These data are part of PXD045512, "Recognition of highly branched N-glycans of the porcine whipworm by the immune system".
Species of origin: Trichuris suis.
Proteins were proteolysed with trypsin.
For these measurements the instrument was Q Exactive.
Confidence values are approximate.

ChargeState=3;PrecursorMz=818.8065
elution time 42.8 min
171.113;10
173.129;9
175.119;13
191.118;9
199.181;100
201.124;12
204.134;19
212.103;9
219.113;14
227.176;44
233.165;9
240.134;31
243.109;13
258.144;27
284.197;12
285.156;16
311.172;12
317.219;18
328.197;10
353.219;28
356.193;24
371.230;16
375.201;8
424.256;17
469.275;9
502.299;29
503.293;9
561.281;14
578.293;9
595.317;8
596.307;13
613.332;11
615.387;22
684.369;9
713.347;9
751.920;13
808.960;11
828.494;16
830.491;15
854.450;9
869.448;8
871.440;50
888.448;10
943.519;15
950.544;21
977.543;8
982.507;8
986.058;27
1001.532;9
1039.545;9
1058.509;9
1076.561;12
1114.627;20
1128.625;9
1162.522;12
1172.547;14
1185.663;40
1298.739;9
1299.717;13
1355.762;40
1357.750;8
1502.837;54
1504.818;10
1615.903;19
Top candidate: ILGSIAGNLIFGLGGKDNVLGQIGK (almost certain, 99%)
Formula: C111H188N30O32
Mass error: -1.2 ppm
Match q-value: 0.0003
Neutral mass: 2453.398 Da
Order not shown by the fragments: G7-L9, G15-K16, N18-V19, G21-Q22, G24-K25
Annotated peaks:
mz,ion
171.113,LG internal
173.129,SI-CO internal
199.181,a2
201.124,SI internal
204.134,y2
227.176,b2
240.134,LGS-H2O internal
243.109,AGN internal
258.144,LGS internal
284.197,b3
285.156,GNL internal
317.219,y3
353.219,b4-H2O
356.193,IAGN internal
371.230,b4
375.201,FGLG internal
502.299,y5
615.387,y6
751.920,y15²⁺
828.494,y8
943.519,y9
950.544,y19²⁺
977.543,y20-NH3²⁺
986.058,y20²⁺
1114.627,y23²⁺
1128.625,y11
1185.663,y12
1298.739,y13
1355.762,y14
1502.837,y15
1615.903,y16